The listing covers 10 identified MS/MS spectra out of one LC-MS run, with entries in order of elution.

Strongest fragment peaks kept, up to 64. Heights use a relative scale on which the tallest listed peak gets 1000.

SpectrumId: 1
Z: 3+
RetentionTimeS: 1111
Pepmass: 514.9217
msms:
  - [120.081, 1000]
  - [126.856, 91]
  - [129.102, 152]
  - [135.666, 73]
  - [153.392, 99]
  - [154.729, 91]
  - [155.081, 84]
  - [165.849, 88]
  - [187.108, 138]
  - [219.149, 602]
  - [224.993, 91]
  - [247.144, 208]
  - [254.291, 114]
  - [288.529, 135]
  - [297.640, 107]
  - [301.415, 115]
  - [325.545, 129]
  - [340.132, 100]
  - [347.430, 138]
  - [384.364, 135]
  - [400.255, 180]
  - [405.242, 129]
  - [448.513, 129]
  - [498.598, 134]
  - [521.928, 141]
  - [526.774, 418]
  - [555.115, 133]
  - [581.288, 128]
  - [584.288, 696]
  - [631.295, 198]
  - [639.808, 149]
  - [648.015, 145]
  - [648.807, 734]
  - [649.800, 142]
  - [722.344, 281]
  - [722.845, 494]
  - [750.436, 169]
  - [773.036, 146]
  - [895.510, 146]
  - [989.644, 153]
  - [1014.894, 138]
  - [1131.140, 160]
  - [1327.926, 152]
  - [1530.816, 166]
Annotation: y_4 400.255 | y_7 +GHR 750.436 | y_10++ +GNM 526.774 | y_11++ +D 584.288 | y_12++ +E 648.807 | y_13++ +F 722.344 | b_2 +VF 247.144 | y_1-H2O 129.102 | y_12-H2O++ 639.808 | a_2 219.149 | int. PG 155.081 | Imm-F 120.081
Ranking:
1. VFEDGNMGHRPGVK 0.90
Molecular formula: C66H103N21O20S; Backbone bonds with an ion: 6 of 13; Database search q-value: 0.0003; Residues whose order the peaks leave open: G5-M7, G8-R10, P11-K14

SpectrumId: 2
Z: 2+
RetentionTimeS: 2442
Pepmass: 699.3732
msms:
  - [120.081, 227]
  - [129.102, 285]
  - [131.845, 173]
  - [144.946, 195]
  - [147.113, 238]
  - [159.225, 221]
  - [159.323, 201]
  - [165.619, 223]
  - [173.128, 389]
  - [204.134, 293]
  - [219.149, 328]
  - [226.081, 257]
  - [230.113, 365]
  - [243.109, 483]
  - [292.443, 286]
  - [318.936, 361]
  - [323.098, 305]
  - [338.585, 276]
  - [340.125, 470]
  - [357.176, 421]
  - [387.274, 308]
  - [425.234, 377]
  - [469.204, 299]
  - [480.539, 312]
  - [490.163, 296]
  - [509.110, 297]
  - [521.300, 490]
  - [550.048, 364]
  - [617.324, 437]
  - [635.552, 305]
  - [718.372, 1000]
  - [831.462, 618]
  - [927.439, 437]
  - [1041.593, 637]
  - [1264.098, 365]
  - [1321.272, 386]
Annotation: y_1 +K 147.113 | y_2 +G 204.134 | y_7 617.324 | y_8 +T 718.372 | y_9 +L 831.462 | y_11 +PI 1041.593 | y_11++ 521.300 | b_2 +QN 243.109 | y_1-H2O 129.102 | b_2-NH3 226.081 | b_3-NH3 340.125 | int. EAGV 357.176
Ranking:
1. QNNPILTGEAGVGK 0.99
Molecular formula: C59H100N18O21; Backbone bonds with an ion: 7 of 13; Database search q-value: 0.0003; Residues whose order the peaks leave open: Q1-N2, P4-I5, G8-V12

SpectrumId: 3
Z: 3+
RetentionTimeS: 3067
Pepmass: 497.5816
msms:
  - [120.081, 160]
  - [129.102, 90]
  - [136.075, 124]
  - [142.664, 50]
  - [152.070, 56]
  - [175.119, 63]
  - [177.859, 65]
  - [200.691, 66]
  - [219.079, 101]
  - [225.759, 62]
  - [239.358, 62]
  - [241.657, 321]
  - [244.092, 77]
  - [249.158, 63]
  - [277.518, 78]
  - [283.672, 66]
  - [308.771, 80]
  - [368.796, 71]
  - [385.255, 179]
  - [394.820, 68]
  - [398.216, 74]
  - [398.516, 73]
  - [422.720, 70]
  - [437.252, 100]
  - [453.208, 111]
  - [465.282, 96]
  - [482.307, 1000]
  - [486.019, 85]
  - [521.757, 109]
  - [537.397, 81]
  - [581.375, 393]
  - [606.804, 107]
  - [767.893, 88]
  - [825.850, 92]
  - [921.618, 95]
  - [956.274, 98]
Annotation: y_1 +R 175.119 | y_3 +PL 385.255 | y_4 +P 482.307 | y_4++ 241.657 | y_5 +V 581.375 | b_2 +AM[Oxidation] 219.079 | y_4-NH3 465.282 | int. QD 244.092 | Imm-Y 136.075
Ranking:
1. AM[Oxidation]YEQDGVVPPLR 0.90
Molecular formula: C65H103N17O21S; Backbone bonds with an ion: 5 of 12; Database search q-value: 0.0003; Residues whose order the peaks leave open: A1-M2, Y3-V8, P11-L12

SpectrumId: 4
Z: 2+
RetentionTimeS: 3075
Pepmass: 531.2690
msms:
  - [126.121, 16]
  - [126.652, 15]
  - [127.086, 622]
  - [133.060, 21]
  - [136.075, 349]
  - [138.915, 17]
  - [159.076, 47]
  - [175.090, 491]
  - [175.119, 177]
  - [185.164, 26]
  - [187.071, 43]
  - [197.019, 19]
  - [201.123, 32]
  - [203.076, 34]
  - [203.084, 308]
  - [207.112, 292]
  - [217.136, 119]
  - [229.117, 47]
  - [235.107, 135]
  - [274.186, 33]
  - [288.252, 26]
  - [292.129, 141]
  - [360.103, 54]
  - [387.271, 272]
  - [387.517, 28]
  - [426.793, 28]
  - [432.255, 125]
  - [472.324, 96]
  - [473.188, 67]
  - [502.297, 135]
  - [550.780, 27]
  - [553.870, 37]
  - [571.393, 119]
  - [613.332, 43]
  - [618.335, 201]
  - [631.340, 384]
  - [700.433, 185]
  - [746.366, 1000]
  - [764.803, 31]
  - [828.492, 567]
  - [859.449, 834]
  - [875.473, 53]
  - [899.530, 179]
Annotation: y_1 +R 175.119 | y_2 +V 274.186 | y_3 +L 387.271 | y_4 +D 502.297 | y_5 +E 631.340 | y_6 +D 746.366 | y_7 +I 859.449 | b_2 +AM 203.084 | y_5-H2O 613.332 | a_2 175.090 | int. ID-CO 201.123 | int. ID 229.117 | int. DED 360.103 | int. IDED 473.188
Ranking:
1. AMIDEDLVR 0.99
Molecular formula: C44H76N12O16S; Backbone bonds with an ion: 7 of 8; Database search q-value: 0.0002; Residues whose order the peaks leave open: A1-M2
Further peaks fit a co-eluting peptide: YAGAEVLLAR [z=2] - b_2 235.107 | b_3 292.129 | y_4 472.324 | y_5 571.393 | y_6 700.433 | y_8 828.492 | y_9 899.530

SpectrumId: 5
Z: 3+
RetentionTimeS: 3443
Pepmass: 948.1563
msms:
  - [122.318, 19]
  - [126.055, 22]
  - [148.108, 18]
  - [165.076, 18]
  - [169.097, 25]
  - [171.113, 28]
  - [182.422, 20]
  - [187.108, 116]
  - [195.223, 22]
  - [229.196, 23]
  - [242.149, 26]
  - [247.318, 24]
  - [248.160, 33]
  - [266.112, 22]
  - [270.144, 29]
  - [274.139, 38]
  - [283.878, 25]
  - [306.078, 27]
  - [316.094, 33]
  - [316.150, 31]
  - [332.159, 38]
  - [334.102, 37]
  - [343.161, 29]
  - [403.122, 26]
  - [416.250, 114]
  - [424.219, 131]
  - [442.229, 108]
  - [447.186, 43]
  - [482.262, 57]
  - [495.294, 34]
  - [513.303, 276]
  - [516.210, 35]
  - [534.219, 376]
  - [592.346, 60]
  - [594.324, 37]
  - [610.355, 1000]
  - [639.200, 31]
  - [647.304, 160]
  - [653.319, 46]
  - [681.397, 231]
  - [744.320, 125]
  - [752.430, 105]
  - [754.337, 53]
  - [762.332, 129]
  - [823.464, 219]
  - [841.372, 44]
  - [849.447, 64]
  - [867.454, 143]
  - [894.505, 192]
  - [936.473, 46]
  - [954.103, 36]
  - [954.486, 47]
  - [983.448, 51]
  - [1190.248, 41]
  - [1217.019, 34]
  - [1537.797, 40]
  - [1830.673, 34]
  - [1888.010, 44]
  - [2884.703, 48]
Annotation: y_2 +TK 248.160 | y_4 +PA 416.250 | y_5 +P 513.303 | y_6 +P 610.355 | y_7 +A 681.397 | y_8 +A 752.430 | y_9 +A 823.464 | y_10 +A 894.505 | b_3 +TAT 274.139 | b_5 +PA 442.229 | b_9 867.454 | b_10 +S 954.486 | y_5-H2O 495.294 | y_6-H2O 592.346 | b_5-H2O 424.219 | b_9-H2O 849.447 | b_10-H2O 936.473 | int. PA 169.097 | int. AV 171.113 | int. QI 242.149 | int. ATP 270.144 | int. PAPSQI 594.324
Ranking:
1. TATPAPSQISPQGGPTTDAAVAAAAPPPATK 0.90
Molecular formula: C123H200N34O43; Backbone bonds with an ion: 12 of 30; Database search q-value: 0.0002; Residues whose order the peaks leave open: T1-T3, P4-A5, P6-I9, P11-V21, P28-A29, T30-K31

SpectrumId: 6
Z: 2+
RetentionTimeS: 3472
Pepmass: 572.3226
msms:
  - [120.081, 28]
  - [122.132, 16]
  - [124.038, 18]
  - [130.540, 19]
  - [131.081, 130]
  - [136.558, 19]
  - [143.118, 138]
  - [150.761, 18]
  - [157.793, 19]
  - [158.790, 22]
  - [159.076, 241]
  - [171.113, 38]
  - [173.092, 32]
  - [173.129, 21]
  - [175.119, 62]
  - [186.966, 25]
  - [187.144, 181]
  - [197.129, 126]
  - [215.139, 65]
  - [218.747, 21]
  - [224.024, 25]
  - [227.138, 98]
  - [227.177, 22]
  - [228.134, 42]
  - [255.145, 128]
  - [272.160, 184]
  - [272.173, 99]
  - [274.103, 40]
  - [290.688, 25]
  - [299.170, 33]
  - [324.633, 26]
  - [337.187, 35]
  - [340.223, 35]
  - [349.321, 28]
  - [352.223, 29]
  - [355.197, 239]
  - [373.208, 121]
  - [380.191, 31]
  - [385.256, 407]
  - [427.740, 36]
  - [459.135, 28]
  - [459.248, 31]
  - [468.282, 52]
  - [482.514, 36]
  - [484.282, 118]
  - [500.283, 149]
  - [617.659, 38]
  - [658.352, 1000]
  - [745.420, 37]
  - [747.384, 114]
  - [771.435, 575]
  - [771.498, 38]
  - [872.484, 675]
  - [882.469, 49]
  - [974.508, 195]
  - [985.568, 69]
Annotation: y_1 +R 175.119 | y_2 +P 272.173 | y_3 +L 385.256 | y_4 +D 500.283 | y_6 +SA 658.352 | y_7 +L 771.435 | y_9 +LT 985.568 | b_2 +SA 159.076 | b_3 +L 272.160 | b_4 +T 373.208 | y_2-NH3 255.145 | y_8-H2O++ 427.740 | y_9-H2O++ 484.282 | b_4-H2O 355.197 | b_5-H2O 468.282 | a_2 131.081 | int. LT-CO 187.144 | int. LT-H2O 197.129 | int. LT 215.139 | int. SAD 274.103
Ranking:
1. SALTLSADLPR 0.99
Molecular formula: C49H86N14O17; Backbone bonds with an ion: 8 of 10; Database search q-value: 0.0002; Residues whose order the peaks leave open: S1-A2, S6-A7

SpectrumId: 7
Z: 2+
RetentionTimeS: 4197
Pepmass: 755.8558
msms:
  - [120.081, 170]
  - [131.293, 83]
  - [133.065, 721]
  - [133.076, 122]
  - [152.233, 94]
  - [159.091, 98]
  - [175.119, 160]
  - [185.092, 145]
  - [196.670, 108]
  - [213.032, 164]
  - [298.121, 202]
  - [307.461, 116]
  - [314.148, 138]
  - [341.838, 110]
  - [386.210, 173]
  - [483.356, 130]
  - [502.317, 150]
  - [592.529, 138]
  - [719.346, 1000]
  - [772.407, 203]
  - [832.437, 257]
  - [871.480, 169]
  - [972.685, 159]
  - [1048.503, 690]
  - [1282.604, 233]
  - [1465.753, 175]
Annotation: y_1 +R 175.119 | y_6 719.346 | y_7 +L 832.437 | y_9 +SE 1048.503 | y_11 +SF 1282.604 | b_3-H2O 298.121 | int. PS 185.092 | Imm-F 120.081
Ranking:
1. MPSFSELPNGEFR 0.90
Molecular formula: C67H99N17O21S; Backbone bonds with an ion: 5 of 12; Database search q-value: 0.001; Residues whose order the peaks leave open: M1-P2, S3-F4, S5-E6, P8-F12

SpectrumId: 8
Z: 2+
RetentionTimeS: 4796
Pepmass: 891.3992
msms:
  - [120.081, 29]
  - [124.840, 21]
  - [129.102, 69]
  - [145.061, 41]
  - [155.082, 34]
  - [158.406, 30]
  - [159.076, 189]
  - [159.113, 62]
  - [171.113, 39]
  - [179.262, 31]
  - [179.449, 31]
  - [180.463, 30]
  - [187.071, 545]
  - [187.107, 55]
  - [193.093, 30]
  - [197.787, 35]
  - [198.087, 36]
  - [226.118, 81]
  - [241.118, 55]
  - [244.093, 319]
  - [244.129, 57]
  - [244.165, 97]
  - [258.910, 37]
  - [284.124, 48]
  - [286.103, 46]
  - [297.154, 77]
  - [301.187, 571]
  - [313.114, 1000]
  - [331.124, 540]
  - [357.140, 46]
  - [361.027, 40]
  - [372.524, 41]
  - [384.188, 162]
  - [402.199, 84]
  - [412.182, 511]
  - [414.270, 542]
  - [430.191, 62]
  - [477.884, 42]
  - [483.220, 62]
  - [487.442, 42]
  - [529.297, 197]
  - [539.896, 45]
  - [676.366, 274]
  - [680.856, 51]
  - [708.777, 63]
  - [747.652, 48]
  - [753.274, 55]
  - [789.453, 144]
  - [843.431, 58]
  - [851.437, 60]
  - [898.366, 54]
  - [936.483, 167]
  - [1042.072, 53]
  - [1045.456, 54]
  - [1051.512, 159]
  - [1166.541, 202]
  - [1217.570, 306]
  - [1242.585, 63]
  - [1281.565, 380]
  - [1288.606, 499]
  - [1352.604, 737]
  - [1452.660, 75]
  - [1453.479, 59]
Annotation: y_2 +PK 244.165 | y_3 +G 301.187 | y_4 +I 414.270 | y_5 +D 529.297 | y_6 +F 676.366 | y_7 +I 789.453 | y_8 +M[Oxidation] 936.483 | y_9 +D 1051.512 | y_10 +D 1166.541 | y_11 +D 1281.565 | y_12 +A 1352.604 | b_2 +DA 187.071 | b_3 +G 244.093 | b_4 +S 331.124 | b_5 +V 430.191 | y_1-H2O 129.102 | y_11-CH4SO 1217.570 | y_12-CH4SO 1288.606 | b_4-H2O 313.114 | b_5-H2O 412.182 | b_6-H2O 483.220 | a_2 159.076 | a_5 402.199 | int. GS 145.061 | int. GP 155.082 | int. SV-CO 159.113 | int. VA 171.113 | int. SV 187.107 | int. GSV-H2O 226.118 | int. GSV 244.129 | Imm-F 120.081
Ranking:
1. DAGSVADDDM[Oxidation]IFDIGPK 0.99
Molecular formula: C75H116N18O30S; Backbone bonds with an ion: 14 of 16; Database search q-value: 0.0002; Residues whose order the peaks leave open: D1-A2, P16-K17

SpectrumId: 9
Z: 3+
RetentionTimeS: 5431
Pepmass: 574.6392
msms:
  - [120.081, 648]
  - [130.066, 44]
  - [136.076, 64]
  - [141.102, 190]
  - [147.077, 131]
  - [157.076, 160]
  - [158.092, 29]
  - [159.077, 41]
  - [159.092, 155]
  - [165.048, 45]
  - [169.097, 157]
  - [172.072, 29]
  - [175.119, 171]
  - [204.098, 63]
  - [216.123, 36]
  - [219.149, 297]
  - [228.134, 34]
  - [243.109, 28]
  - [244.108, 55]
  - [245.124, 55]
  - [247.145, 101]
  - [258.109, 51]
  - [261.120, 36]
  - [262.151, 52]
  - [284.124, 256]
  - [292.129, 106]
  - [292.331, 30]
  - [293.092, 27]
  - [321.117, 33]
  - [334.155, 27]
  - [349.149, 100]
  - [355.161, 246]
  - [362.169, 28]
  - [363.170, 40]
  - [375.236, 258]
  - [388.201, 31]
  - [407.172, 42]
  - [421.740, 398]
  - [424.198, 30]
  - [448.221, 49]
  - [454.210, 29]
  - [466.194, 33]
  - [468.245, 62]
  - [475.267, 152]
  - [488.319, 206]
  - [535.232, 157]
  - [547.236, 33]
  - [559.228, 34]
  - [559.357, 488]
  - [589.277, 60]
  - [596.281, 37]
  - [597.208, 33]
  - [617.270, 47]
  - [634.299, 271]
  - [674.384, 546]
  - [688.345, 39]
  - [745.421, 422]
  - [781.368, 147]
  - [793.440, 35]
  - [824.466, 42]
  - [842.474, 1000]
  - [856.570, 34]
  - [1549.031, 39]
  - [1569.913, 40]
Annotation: y_1 +R 175.119 | y_2 +S 262.151 | y_3 +I 375.236 | y_4 +I 488.319 | y_5 +A 559.357 | y_6 +D 674.384 | y_7 +A 745.421 | y_8 +P 842.474 | y_8++ 421.740 | b_2 +WG 244.108 | b_3 +Y 407.172 | b_4 +Q 535.232 | b_5 +V 634.299 | b_6 +F 781.368 | y_1-NH3 158.092 | y_2-NH3 245.124 | y_8-H2O 824.466 | b_5-NH3 617.270 | int. PA-CO 141.102 | int. PA 169.097 | int. VF-CO 219.149 | int. QV 228.134 | int. VF 247.145 | int. ADA 258.109 | int. PAD 284.124 | int. YQ 292.129 | int. GYQ 349.149 | int. PADA 355.161 | int. GYQV 448.221 | int. PADAI 468.245 | Imm-F 120.081 | Imm-Y 136.076 | Imm-W 159.092
Ranking:
1. WGYQVFVPADAIISR 0.99
Molecular formula: C82H120N20O21; Backbone bonds with an ion: 13 of 14; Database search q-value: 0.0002; Residues whose order the peaks leave open: W1-G2

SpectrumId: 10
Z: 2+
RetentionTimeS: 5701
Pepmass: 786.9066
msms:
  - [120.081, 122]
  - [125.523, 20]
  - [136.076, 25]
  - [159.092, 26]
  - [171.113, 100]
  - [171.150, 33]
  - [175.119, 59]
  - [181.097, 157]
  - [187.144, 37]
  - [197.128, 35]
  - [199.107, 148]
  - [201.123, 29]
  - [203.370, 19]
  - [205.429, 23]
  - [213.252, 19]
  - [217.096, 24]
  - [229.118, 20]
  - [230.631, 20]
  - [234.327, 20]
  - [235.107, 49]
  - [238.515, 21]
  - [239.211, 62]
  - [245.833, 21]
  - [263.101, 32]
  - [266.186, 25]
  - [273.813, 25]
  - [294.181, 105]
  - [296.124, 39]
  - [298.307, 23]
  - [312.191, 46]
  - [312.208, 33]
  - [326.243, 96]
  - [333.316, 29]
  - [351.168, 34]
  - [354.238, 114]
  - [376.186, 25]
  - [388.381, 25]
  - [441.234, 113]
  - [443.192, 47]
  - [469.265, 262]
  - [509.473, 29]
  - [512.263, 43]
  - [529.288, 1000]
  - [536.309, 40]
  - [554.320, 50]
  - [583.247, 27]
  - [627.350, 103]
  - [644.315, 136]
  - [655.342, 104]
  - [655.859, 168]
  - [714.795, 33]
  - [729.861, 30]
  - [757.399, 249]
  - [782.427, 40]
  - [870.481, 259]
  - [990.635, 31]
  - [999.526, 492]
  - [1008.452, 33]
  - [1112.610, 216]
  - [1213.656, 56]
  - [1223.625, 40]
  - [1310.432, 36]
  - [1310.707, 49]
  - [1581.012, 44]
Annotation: y_1 +R 175.119 | y_4 +PWA 529.288 | y_5 +D 644.315 | y_6 +L 757.399 | y_7 +L 870.481 | y_8 +E 999.526 | y_9 +I 1112.610 | y_10 +T 1213.656 | y_11 +P 1310.707 | y_11++ 655.859 | b_2 +FD 263.101 | y_4-NH3 512.263 | b_4-H2O 443.192 | a_2 235.107 | int. PT-CO 171.113 | int. PT-H2O 181.097 | int. PT 199.107 | int. LD-CO 201.123 | int. LD 229.118 | int. PTI-H2O 294.181 | int. PTI 312.191 | int. PTIE 441.234 | int. PTIEL 554.320 | Imm-F 120.081 | Imm-W 159.092
Ranking:
1. FDPTIELLDPWAR 0.99
Molecular formula: C74H109N17O21; Backbone bonds with an ion: 9 of 12; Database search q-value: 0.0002; Residues whose order the peaks leave open: F1-D2, P10-A12

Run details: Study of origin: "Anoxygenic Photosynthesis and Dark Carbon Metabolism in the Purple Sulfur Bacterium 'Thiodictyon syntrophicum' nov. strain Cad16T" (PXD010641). The analysed material came from Candidatus Thiodictyon syntrophicum str. Cad16. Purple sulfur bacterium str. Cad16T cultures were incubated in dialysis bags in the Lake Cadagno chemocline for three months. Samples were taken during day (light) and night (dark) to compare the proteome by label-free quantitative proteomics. Experimental condition: strain: Cad16T; genome: GCA_002813775.1; material: cells from in situ dialysis bag culture; medium: autotrophic Pfennig's medium II; setting: Lake Cadagno chemocline, in situ. Protease used: trypsin. Run on Q Exactive, fragmented with HCD.